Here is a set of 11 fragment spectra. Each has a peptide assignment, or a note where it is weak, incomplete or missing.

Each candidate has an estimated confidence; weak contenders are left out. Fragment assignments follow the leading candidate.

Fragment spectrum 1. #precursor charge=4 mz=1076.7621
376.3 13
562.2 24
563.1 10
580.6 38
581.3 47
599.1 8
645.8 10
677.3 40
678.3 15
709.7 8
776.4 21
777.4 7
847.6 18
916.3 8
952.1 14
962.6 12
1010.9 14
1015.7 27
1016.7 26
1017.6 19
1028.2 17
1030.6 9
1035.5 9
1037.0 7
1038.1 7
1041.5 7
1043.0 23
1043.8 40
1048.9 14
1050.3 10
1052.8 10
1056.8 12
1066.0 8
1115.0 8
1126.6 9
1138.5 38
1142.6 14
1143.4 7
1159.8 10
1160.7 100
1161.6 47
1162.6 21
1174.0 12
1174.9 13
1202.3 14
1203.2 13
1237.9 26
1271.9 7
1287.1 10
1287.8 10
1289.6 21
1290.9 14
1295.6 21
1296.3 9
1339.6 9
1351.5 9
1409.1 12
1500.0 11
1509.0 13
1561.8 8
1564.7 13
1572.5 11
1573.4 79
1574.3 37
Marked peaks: 376.3 -> y1+ | 562.2 -> y3+ | 563.1 -> y3+ 13C | 580.6 -> y9++ or b10++ | 677.3 -> y4+ | 678.3 -> y4+ 13C | 776.4 -> y5+ | 777.4 -> y5+ 13C | 847.6 -> y6+ | 962.6 -> y7+ | 1015.7 -> y18++ | 1030.6 -> b9+ | 1138.5 -> b18++ | 1142.6 -> y9-H2O+ or b10-NH3+ | 1160.7 -> y9+ | 1161.6 -> y9+ 13C | 1202.3 -> b20++ | 1237.9 -> b21++ | 1289.6 -> y10+ | 1295.6 -> b22++ | 1351.5 -> y22++ or y23-H3PO4++ | 1509.0 -> y25++ | 1572.5 -> b28-H3PO4++ or b27++ | 1573.4 -> y26++
Assignment: (tmt)-ASITENGGAEEESVAK(tmt)ENGAADSS(ph)ATEPTDAVDGEK(tmt)
Match confidence: 0.45
Other candidates: (tmt)-ASITENGGAEEESVAK(tmt)ENGAADS(ph)SATEPTDAVDGEK(tmt) [0.40]; (tmt)-ASITENGGAEEESVAK(tmt)ENGAADSSAT(ph)EPTDAVDGEK(tmt) [0.05]; (tmt)-ASITENGGAEEES(ph)VAK(tmt)ENGAADSSATEPTDAVDGEK(tmt) [0.05]
Localization is not certain.
Measured neutral mass: 4303.019 Da

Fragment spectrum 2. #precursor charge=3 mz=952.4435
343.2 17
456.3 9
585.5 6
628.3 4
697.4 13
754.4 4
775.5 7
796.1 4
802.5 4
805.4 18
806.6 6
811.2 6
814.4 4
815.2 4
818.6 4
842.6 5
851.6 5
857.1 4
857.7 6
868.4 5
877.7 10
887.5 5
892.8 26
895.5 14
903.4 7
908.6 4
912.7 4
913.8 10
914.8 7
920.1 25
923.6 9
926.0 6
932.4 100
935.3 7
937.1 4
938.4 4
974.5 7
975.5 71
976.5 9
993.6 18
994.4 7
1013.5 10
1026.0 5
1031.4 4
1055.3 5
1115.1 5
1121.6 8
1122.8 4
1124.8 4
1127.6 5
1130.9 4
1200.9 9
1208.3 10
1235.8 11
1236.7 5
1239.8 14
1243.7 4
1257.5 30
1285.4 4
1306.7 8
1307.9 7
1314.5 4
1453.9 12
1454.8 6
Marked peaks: 343.2 -> y3+ | 456.3 -> y4+ | 585.5 -> y5+ | 628.3 -> b3+ | 697.4 -> b4-H3PO4+ | 775.5 -> b11++ | 805.4 -> y7+ | 811.2 -> b12++ | 892.8 -> y8+ | 895.5 -> b6-H3PO4+ | 920.1 -> p-H3PO4+++ | 932.4 -> y17++ or b14++ | 975.5 -> b6-H2O+ or y9-H2O+ | 993.6 -> y9+ | 994.4 -> y9+ 13C | 1026.0 -> b16++ | 1031.4 -> y19++ | 1121.6 -> y10+ | 1200.9 -> b19++ | 1208.3 -> b20-H3PO4++ | 1235.8 -> y11+ | 1236.7 -> y11+ 13C | 1306.7 -> y12+ | 1307.9 -> y12+ 13C | 1453.9 -> y13+ | 1454.8 -> y13+ 13C
Assignment: (tmt)-HNM(ox)S(ph)PTPPSQFANQTSGYEIPAR
Match confidence: 0.50
Other candidates: (tmt)-HNM(ox)SPT(ph)PPSQFANQTSGYEIPAR [0.25]; (tmt)-HNM(ox)SPTPPS(ph)QFANQTSGYEIPAR [0.25]
Localization is not certain.
Measured neutral mass: 2854.309 Da

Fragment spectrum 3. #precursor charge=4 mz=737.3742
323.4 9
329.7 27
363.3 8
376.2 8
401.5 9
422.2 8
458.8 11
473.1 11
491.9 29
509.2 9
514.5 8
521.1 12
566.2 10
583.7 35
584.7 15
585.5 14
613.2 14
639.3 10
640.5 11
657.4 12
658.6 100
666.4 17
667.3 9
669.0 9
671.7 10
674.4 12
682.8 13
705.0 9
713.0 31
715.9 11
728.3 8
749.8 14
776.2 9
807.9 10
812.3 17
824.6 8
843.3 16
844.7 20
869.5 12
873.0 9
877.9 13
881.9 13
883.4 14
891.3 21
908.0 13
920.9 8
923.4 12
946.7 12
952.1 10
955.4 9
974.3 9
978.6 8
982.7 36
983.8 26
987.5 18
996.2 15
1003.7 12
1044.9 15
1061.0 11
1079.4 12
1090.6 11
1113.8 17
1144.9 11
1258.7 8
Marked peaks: 376.2 -> y1+ | 640.5 -> y4-H2O+ | 658.6 -> y4+ | 674.4 -> b6+ | 713.0 -> p-H3PO4++++ | 891.3 -> b20++ | 952.1 -> y17++ | 974.3 -> b22-H2O++ | 982.7 -> y7+ | 983.8 -> y7+ 13C | 987.5 -> b11+ | 1044.9 -> y20++ | 1144.9 -> b26-H3PO4++
Assignment: (tmt)-DAGGGSGAGGAGS(ph)PTAAASAALPQVPQGK(tmt)
Match confidence: 0.55
Other candidates: (tmt)-DAGGGSGAGGAGSPT(ph)AAASAALPQVPQGK(tmt) [0.20]; (tmt)-DAGGGSGAGGAGSPTAAAS(ph)AALPQVPQGK(tmt) [0.10]
Localization is not certain.
Measured neutral mass: 2945.468 Da

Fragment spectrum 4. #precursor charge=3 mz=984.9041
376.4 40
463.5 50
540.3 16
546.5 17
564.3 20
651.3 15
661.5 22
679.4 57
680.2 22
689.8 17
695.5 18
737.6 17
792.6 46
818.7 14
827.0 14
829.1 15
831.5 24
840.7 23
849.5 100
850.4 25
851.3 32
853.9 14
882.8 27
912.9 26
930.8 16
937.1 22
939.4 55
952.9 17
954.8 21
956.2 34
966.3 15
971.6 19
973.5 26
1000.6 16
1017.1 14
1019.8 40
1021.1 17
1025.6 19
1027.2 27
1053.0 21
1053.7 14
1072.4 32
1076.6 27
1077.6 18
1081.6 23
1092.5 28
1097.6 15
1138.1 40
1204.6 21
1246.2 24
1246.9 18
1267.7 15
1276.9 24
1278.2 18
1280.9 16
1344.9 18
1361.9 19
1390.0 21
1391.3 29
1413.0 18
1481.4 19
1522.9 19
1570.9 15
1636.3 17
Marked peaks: 376.4 -> y1+ | 463.5 -> y2+ | 546.5 -> y3-H2O+ | 564.3 -> y3+ or a5+ | 661.5 -> y4-H2O+ | 679.4 -> y4+ | 680.2 -> y4+ 13C | 695.5 -> b10++ | 792.6 -> y5+ | 818.7 -> b12++ | 849.5 -> y6+ | 850.4 -> y6+ 13C | 882.8 -> b14++ | 939.4 -> b15++ | 1019.8 -> y8+ | 1053.0 -> b18++ | 1072.4 -> b19-H2O++ | 1076.6 -> y9+ | 1077.6 -> y9+ 13C | 1081.6 -> b19++ | 1138.1 -> b20++ | 1246.9 -> y11+ | 1276.9 -> b9+ | 1390.0 -> b10+
Assignment: (ac)-SFTLTNK(tmt)NVIFVAGLGGIGLDTSK(tmt)
Match confidence: 0.99
Chemical formula: C129[13C]8H224N30[15N]2O39 | Precursor error: +5.7 ppm | Explained intensity: 50% | Backbone bonds with an ion: 12 of 23 | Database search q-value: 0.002 | Measured neutral mass: 2951.690 Da | Order taken from the database: S1-V9, F11-V12, G17-I18, D21-T22

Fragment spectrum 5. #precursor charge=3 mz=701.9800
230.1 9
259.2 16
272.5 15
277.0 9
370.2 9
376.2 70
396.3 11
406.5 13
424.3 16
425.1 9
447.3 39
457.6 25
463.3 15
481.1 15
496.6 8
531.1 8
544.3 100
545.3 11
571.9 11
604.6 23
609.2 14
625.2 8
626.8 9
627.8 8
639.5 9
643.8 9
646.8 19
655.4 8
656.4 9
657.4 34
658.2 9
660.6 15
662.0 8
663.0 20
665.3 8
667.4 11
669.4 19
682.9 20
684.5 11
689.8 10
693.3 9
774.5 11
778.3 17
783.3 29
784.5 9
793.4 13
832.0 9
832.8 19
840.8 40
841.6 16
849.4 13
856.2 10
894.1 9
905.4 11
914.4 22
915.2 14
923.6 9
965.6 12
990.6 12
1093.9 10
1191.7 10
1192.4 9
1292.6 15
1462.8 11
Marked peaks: 277.0 -> b2+ | 376.2 -> y1+ | 424.3 -> b3+ | 447.3 -> y2+ | 481.1 -> b4+ | 544.3 -> y3+ | 545.3 -> y3+ 13C | 646.8 -> b12++ | 663.0 -> y11-H3PO4++ | 669.4 -> p-H3PO4+++ | 783.3 -> b7+ | 784.5 -> b7+ 13C | 832.0 -> y14-H2O++ | 840.8 -> y14++ | 914.4 -> y15++ | 1292.6 -> b12+
Assignment: (ac)-SFFGSNTS(ph)LGATS(ph)TPAK(tmt)
Match confidence: 0.50
Other candidates: (ac)-SFFGSNTS(ph)LGATST(ph)PAK(tmt) [0.40]
Localization is not certain.
Measured neutral mass: 2102.918 Da

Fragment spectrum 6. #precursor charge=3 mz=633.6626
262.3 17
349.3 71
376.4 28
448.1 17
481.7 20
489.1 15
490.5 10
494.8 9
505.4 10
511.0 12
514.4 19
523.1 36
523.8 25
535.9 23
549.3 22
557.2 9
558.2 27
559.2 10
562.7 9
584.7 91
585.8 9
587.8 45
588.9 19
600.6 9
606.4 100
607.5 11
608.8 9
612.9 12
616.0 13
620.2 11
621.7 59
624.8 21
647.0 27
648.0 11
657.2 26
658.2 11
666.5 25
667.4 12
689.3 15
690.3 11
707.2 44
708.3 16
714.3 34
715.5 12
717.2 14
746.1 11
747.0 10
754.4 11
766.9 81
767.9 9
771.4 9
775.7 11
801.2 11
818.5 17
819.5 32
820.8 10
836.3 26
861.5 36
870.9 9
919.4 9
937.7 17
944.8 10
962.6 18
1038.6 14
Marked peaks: 262.3 -> y2+ | 349.3 -> y3+ | 448.1 -> y4+ | 481.7 -> b8++ | 549.3 -> y5+ | 558.2 -> b4+ | 559.2 -> b4+ 13C | 587.8 -> b10-H2O++ | 606.4 -> y6+ | 607.5 -> y6+ 13C | 621.7 -> y12++ | 657.2 -> b5+ | 658.2 -> b5+ 13C | 689.3 -> y7-H2O+ | 707.2 -> y7+ | 708.3 -> y7+ 13C | 714.3 -> b6+ | 766.9 -> b14-H2O++ | 819.5 -> b15++ | 836.3 -> y8+ | 861.5 -> b7+ | 962.6 -> b8+ | 1038.6 -> y10+
Assignment: (tmt)-AEAGVGFTTETGTVSSR
Match confidence: 0.99
Chemical formula: C77[13C]4H132N21[15N]O30 | Precursor error: +4.0 ppm | Explained intensity: 53% | Backbone bonds with an ion: 12 of 16 | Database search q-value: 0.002 | Measured neutral mass: 1897.966 Da | Order taken from the database: A1-G4, S16-R17

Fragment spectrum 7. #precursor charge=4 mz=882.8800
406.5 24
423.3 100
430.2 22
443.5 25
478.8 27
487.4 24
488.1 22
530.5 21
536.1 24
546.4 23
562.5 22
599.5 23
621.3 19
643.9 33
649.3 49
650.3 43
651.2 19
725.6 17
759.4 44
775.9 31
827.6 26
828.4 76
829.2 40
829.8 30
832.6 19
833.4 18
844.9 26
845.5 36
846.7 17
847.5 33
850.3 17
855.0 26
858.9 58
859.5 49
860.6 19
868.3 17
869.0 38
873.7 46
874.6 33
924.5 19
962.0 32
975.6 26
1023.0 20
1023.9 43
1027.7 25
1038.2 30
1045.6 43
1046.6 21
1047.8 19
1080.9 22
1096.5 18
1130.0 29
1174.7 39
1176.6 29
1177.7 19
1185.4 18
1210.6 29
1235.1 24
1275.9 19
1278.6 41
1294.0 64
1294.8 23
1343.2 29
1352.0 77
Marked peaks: 423.3 -> y7++ | 443.5 -> b3+ | 546.4 -> y9++ | 649.3 -> y5+ | 759.4 -> b7+ | 827.6 -> b15-H3PO4++ or y7-H2O+ | 845.5 -> y7+ | 846.7 -> y7+ 13C | 858.9 -> p-H3PO4++++ | 1045.6 -> b10+ | 1046.6 -> b10+ 13C | 1174.7 -> b11+ | 1210.6 -> b21-H2O++
Assignment: (tmt)-AAASGGDNTAENS(ph)S(ph)ELDDNNDFVPVLSHHR
Match confidence: 0.85
Chemical formula: C136[13C]4H217N42[15N]O60P2 | Precursor error: +2.2 ppm | Explained intensity: 26% | Backbone bonds with an ion: 7 of 29 | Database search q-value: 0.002 | Measured neutral mass: 3527.491 Da | Order taken from the database: A1-A3, S4-D7, N8-A10, N12-D21, F22-V23, P24-V25, L26-R30

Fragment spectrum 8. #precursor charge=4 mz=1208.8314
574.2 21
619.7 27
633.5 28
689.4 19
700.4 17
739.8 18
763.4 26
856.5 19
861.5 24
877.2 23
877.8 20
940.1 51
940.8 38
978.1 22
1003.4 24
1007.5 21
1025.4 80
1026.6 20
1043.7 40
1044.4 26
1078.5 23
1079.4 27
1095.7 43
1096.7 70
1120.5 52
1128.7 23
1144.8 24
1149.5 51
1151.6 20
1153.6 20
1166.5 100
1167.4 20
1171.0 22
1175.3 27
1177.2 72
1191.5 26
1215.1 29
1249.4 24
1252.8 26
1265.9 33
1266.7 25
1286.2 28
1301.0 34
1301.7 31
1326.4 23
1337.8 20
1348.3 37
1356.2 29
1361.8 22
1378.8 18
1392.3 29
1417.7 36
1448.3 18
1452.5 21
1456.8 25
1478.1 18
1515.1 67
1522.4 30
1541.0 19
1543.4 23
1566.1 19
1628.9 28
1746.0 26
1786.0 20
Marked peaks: 633.5 -> y11++ | 763.4 -> y6+ | 940.1 -> b12++ | 1007.5 -> y8-NH3+ | 1043.7 -> b7+ | 1095.7 -> y9+ | 1144.8 -> b8+ | 1166.5 -> y10+ | 1167.4 -> y10+ 13C | 1265.9 -> y11+ | 1361.8 -> y12-NH3+ | 1378.8 -> y12+ | 1392.3 -> b20++ | 1478.1 -> y26++
Assignment: (tmt)-NINDEDLTS(ph)PLK(tmt)ELNGQS(ph)PVQLSVDEIVAAM(ox)NSEDQER
Match confidence: 0.70
Other candidates: (tmt)-NINDEDLTS(ph)PLK(tmt)ELNGQSPVQLS(ph)VDEIVAAM(ox)NSEDQER [0.05]
Localization is not certain.
Measured neutral mass: 4831.296 Da

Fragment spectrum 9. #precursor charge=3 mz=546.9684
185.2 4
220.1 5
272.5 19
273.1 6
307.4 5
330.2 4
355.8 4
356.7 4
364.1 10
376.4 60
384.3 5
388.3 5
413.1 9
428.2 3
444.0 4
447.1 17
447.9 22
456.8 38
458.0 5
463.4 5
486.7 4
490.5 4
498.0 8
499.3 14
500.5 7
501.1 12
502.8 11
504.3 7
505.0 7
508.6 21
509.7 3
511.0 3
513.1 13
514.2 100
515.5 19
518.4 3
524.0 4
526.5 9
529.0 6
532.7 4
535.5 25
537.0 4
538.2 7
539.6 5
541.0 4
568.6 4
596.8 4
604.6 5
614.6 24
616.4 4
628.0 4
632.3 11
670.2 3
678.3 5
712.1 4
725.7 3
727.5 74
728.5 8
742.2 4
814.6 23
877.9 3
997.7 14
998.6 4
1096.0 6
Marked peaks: 307.4 -> y4-H3PO4++ | 364.1 -> b5++ or y5-H3PO4++ | 376.4 -> y1+ | 413.1 -> y5++ | 447.1 -> y2+ | 447.9 -> y6-H2O++ | 456.8 -> y6++ | 499.3 -> b8-H3PO4++ | 501.1 -> b3+ | 513.1 -> y7++ | 514.2 -> p-H3PO4+++ | 526.5 -> y3-H2O+ | 614.6 -> b4+ | 727.5 -> b5+ | 728.5 -> b5+ 13C | 814.6 -> b6+ | 997.7 -> b8-H3PO4+ | 998.6 -> b8-H3PO4+ 13C
Assignment: (tmt)-EAALLSNS(ph)PAK(tmt)
Match confidence: 0.80
Other candidates: (tmt)-EAALLS(ph)NSPAK(tmt) [0.15]
Localization is not certain.
Measured neutral mass: 1637.883 Da

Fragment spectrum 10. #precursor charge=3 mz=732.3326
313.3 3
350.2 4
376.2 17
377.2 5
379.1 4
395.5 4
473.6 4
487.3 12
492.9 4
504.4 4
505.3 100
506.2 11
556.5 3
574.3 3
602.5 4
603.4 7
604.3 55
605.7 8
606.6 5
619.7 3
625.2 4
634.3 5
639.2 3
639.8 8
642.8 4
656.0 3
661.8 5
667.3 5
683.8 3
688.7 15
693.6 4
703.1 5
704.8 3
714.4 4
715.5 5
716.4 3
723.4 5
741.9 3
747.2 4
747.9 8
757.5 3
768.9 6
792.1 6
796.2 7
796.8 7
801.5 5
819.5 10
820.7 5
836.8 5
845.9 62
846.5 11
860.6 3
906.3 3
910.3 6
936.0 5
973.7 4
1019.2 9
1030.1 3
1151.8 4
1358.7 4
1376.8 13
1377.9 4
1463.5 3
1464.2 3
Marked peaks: 376.2 -> y1+ | 377.2 -> y1+ 13C | 487.3 -> y2-H2O+ | 505.3 -> y2+ | 506.2 -> y2+ 13C | 604.3 -> y3+ | 639.8 -> b9-H3PO4++ | 688.7 -> b9++ | 714.4 -> y4-H2O+ | 792.1 -> b7-H3PO4+ | 801.5 -> y5-H2O+ | 819.5 -> y5+ | 845.9 -> b12++ | 860.6 -> y11-H3PO4++ | 910.3 -> b13++ | 1019.2 -> b8+ | 1463.5 -> b10+
Assignment: (ac)-GDYDS(ph)DDEK(tmt)SQVEK(tmt)
Match confidence: 0.98
Chemical formula: C83[13C]8H142N19[15N]2O39P | Precursor error: +1.8 ppm | Explained intensity: 60% | Backbone bonds with an ion: 6 of 13 | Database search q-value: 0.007 | Measured neutral mass: 2193.976 Da | Order taken from the database: G1-E8

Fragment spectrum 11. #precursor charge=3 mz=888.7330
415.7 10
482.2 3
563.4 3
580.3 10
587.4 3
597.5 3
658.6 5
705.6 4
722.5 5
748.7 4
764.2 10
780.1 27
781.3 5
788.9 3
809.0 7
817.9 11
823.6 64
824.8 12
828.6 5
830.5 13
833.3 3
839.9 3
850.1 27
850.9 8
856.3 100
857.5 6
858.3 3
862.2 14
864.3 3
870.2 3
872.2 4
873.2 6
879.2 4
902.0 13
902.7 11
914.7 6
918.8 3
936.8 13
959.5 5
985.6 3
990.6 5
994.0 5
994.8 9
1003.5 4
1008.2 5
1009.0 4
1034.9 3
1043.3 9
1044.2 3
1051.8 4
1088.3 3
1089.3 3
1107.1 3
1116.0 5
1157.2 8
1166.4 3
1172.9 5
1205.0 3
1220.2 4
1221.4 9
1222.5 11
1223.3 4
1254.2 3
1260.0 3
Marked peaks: 415.7 -> b4++ | 580.3 -> y4+ | 587.4 -> b1+ | 658.6 -> b2+ | 722.5 -> b8++ | 764.2 -> y6-H3PO4+ | 780.1 -> b9++ | 830.5 -> b4+ | 856.3 -> p-H3PO4+++ | 862.2 -> y6+ | 902.0 -> b11++ | 936.8 -> b12-H3PO4++ | 985.6 -> b12++ | 990.6 -> y16-H3PO4++ | 994.0 -> b13-H3PO4++ | 1043.3 -> b13++ | 1221.4 -> y9+
Assignment: (tmt)-K(tmt)AGDAANK(tmt)DEDS(ph)DNET(ph)H
Match confidence: 0.99
Chemical formula: C94[13C]12H171N26[15N]3O46P2 | Precursor error: +1.9 ppm | Explained intensity: 45% | Backbone bonds with an ion: 8 of 16 | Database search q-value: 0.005 | Measured neutral mass: 2663.177 Da | Order taken from the database: G3-D4, A5-K8, E10-D11, N14-H17

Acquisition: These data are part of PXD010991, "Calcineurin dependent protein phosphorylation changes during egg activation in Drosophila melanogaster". The analysed material came from Drosophila melanogaster. The proteins underwent trypsin digestion. The spectra were recorded on Orbitrap Fusion. Fragments were measured at unit resolution, so match them within 0.5 m/z.